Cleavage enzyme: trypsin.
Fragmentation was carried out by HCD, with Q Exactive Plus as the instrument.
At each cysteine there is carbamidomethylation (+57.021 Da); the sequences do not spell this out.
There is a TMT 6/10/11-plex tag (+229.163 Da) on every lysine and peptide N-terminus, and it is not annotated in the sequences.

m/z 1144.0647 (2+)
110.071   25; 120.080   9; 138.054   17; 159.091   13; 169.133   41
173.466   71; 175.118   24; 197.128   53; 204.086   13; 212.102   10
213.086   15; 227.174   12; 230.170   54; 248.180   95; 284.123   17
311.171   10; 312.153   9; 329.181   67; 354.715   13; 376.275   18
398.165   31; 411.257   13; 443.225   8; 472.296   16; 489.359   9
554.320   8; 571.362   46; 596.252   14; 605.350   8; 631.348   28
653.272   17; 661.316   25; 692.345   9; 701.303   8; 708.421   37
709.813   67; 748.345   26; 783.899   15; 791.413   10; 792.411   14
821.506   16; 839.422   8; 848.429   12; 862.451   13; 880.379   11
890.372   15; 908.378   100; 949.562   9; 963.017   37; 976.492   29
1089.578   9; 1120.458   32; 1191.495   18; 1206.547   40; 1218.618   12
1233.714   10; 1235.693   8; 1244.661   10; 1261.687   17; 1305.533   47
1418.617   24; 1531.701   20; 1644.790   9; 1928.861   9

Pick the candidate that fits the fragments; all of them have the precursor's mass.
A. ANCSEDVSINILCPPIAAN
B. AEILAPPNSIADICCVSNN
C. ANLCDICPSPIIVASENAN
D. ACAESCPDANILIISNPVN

D, i.e. ACAESCPDANILIISNPVN. Matched fragment ions of the b and y series: 0 for A, 0 for B, 0 for C and 11 for D.

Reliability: very high
Annotated peaks: tag ion (230.17), internal-PDA (284.12), y3-H2O (311.17), y3-NH3 (312.15), y3 (329.18), internal-PDAN (398.17), y4 (443.23), b4 (661.32), b5 (748.35), a6 (880.38), b6-H2O (890.37), b6 (908.38), b8 (1120.46), b9 (1191.50), b10 (1305.53), b11 (1418.62), b12 (1531.70), b13 (1644.79)